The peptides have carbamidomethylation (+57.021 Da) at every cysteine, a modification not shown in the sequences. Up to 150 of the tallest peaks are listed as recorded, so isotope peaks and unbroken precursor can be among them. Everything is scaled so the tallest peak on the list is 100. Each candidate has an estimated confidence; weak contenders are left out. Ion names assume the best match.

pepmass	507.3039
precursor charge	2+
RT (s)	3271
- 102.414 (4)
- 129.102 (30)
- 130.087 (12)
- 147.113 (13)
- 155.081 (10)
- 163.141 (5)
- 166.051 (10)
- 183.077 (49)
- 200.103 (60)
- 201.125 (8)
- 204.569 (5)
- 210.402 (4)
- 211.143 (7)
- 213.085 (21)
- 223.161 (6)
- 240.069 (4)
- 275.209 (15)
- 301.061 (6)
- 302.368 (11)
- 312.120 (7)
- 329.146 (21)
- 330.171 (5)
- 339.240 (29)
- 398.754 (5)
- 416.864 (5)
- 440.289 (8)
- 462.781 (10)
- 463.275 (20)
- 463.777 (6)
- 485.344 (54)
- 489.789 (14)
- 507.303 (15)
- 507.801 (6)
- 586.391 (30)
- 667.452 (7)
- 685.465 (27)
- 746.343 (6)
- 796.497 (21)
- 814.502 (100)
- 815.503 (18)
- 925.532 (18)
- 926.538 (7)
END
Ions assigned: {"147.113": "y1+ +K", "275.209": "y2+ +K", "485.344": "y4+ +PL", "586.391": "y5+ +T", "685.465": "y6+ +V", "814.502": "y7+ +E", "200.103": "b2+ +AQ", "329.146": "b3+ +E", "129.102": "y1-H2O+", "130.087": "y1-NH3+", "667.452": "y6-H2O+", "796.497": "y7-H2O+", "398.754": "y7-H2O++", "925.532": "y8-NH3+", "462.781": "y8-H2O++", "463.275": "y8-NH3++", "183.077": "b2-NH3+", "312.120": "b3-NH3+", "507.303": "p++", "201.125": "internal VT", "211.143": "internal PL", "339.240": "internal PLK", "440.289": "internal TPLK", "463.777": "y8-NH3++ isotope", "507.801": "p++ isotope", "815.503": "y7+ isotope", "926.538": "y8-NH3+ isotope"}
Plausible peptides:
#1 AQEVTPLKK (very strong)
Monoisotopic mass: 1012.5917 Da | Order not fixed by the main ion series: A1-Q2, P6-L7

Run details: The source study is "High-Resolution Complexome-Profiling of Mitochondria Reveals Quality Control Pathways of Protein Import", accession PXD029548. Sample source (organism): Saccharomyces cerevisiae. For digestion, trypsin was used. MS instrument: Orbitrap Exploris 480.